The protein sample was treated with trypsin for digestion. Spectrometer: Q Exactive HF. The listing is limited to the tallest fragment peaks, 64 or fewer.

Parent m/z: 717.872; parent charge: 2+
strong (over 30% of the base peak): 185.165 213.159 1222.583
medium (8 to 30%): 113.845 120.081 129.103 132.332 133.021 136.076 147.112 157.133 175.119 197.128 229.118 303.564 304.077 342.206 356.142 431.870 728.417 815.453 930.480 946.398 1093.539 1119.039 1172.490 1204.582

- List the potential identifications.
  {"IVEYDSPEELLK": "99%"}

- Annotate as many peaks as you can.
    147.112 y1
  728.417 y6
  815.453 y7
  930.480 y8
  1093.539 y9
  1222.583 y10
  213.159 b2
  129.103 y1-H2O
  1204.582 y10-H2O
  185.165 a2
  229.118 int VE
  356.142 int PEE
  136.076 imm Y

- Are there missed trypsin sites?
  Missed cleavages: none.

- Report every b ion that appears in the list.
  b2.